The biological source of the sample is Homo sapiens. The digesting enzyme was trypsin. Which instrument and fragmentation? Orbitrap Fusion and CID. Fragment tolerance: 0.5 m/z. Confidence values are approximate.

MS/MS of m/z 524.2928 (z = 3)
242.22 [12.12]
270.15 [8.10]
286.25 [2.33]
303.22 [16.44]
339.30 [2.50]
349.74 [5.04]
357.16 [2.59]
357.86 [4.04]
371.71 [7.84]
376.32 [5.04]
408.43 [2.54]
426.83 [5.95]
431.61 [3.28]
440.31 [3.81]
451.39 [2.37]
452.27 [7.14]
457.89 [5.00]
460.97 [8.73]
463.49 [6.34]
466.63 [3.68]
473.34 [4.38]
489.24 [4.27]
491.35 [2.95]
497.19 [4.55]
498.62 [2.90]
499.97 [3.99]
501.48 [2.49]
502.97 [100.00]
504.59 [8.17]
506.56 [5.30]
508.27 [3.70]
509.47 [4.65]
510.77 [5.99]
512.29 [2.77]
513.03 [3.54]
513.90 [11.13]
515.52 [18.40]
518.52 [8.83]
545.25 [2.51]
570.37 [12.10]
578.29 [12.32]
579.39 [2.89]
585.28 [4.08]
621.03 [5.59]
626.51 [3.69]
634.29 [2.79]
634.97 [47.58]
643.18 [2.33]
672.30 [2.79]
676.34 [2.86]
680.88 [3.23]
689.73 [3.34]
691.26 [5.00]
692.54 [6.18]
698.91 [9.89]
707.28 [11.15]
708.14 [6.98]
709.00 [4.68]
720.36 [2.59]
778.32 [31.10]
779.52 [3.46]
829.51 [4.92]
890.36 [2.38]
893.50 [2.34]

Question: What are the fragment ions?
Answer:
  303.22 y2 +QR
  545.25 y4 +LE
  692.54 y5 +F
  829.51 y6 +H
  513.90 b6^2
  570.37 b7^2 +L
  634.97 b8^2 +E
  698.91 b9^2 +Q
  518.52 parent-H2O^3

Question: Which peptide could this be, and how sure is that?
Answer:
1. [TMT6plex]-QRVEHFLEQR (very strong)